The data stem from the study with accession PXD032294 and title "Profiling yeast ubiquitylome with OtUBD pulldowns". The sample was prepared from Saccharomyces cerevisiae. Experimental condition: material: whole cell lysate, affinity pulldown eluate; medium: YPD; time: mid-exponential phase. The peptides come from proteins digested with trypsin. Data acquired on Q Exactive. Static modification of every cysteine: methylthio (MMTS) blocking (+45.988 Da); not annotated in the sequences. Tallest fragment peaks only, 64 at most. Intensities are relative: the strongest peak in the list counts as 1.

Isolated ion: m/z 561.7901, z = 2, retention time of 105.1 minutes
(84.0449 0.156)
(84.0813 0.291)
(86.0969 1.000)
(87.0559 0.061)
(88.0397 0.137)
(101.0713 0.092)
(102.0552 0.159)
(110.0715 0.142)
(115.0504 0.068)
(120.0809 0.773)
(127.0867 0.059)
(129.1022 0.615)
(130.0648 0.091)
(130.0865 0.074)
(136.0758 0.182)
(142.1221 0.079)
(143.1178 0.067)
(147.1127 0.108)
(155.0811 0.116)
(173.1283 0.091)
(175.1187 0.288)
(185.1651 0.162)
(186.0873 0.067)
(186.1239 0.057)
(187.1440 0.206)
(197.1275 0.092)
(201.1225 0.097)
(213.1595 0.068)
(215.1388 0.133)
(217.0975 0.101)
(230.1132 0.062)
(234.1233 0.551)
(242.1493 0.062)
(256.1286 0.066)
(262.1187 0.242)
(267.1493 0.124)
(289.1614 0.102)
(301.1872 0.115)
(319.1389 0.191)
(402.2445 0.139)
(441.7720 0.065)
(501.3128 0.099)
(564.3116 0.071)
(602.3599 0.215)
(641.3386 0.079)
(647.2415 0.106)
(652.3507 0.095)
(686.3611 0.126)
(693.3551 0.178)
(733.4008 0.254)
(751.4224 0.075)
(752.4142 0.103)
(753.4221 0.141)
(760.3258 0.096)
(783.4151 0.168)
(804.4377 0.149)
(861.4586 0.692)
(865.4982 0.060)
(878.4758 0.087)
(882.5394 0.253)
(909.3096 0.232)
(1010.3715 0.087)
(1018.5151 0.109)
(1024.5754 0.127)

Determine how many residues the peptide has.
11 residues in total.

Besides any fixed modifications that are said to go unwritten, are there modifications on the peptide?
Nope.

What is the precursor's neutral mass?
The m/z less the proton mass (1.00728), all multiplied by 2, is 1121.566 Da.

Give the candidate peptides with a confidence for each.
NFGAMTVLGGR
Probability: 0.99

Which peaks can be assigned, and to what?
| m/z | ion |
|---|---|
| 86.0969 | imm. L/I |
| 87.0559 | a1 |
| 115.0504 | internal-GG |
| 120.0809 | imm. F |
| 173.1283 | internal-TV-CO |
| 175.1187 | y1 |
| 185.1651 | internal-VL-CO |
| 201.1225 | internal-TV |
| 213.1595 | internal-VL |
| 234.1233 | a2 |
| 262.1187 | b2 |
| 289.1614 | y3 |
| 319.1389 | b3 |
| 402.2445 | y4 |
| 501.3128 | y5 |
| 602.3599 | y6 |
| 733.4008 | y7 |
| 804.4377 | y8 |
| 861.4586 | y9 |

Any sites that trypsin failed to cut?
Zero.

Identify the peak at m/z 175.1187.
The m/z 175.1187 peak is y1, meaning the last residue (R), charge 1+.

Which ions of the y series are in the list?
y1, y3, y4, y5, y6, y7, y8 and y9.

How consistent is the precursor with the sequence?
The calculated m/z equals 561.7899; accordingly, the error equals +0.4 ppm.